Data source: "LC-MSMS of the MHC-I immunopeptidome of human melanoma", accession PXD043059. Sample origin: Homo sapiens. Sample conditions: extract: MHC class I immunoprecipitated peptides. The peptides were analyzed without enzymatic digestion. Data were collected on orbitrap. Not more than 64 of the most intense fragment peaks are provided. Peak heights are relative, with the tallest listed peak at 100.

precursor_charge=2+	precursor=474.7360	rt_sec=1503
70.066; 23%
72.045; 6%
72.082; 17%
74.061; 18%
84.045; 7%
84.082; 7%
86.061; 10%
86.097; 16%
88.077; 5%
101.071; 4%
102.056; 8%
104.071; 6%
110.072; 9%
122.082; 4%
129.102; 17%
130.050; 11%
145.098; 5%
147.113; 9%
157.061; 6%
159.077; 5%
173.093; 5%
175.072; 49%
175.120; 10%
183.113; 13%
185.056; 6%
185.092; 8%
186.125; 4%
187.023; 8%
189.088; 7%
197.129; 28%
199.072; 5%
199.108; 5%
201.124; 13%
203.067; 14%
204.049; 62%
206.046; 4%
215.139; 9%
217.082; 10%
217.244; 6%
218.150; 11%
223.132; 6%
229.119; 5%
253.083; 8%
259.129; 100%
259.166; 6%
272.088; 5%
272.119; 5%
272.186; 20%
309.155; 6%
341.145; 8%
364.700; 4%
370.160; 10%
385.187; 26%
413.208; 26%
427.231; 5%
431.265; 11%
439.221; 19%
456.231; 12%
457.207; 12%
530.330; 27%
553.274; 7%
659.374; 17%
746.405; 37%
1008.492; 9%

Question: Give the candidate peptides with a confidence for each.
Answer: DSSEVNVAK, 0.99

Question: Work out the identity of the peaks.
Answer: 175.072 -> a2 | 746.405 -> y7 | 530.330 -> y5 | 659.374 -> y6 | 129.102 -> y1-H2O | 72.082 -> immonium V | 203.067 -> b2 | 201.124 -> y2-NH3 | 431.265 -> y4 | 218.150 -> y2 | 147.113 -> y1 | 102.056 -> immonium E | 84.082 -> immonium K-NH3 | 84.045 -> immonium E-H2O | 185.056 -> b2-H2O | 272.088 -> b3-H2O | 364.700 -> y7-H2O 2+